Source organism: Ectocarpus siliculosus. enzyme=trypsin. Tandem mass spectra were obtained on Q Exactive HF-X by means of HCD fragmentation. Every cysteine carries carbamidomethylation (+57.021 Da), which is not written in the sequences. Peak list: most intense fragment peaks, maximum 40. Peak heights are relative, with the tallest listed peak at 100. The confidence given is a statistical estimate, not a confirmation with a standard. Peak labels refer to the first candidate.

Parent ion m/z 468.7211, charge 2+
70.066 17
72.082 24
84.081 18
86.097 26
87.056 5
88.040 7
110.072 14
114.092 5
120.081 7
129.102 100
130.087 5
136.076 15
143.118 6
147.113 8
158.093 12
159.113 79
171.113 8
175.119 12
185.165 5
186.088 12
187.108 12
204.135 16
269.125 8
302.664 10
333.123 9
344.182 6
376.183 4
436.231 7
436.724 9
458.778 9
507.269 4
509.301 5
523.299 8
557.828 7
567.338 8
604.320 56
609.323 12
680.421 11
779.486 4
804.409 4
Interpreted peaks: y6 (604.320); immonium P (70.066); b2 (186.088); a2 (158.093); y1 (175.119); y6^2 (302.664); precursor-CH4SO^2 (436.724); b3 (333.123); b3-CH4SO (269.125); immonium F (120.081); y4 (436.231); y7-CH4SO^2 (344.182); a1 (87.056); y7^2 (376.183); y5 (507.269)
Rank 1: NAM[Oxidation]PAFGGR
Match confidence: 0.99
Also possible: none
Monoisotopic mass: 935.4283 Da; Precursor mass error: -0.7 ppm; Explained intensity: 30%; Bonds covered: 5 of 8; Protein: Cytochrome c6 (petJ, D1J772); Taxon: Ectocarpus siliculosus; Precursor neutral mass: 935.428 Da; Residues whose order the peaks leave open: N1-A2, F6-G8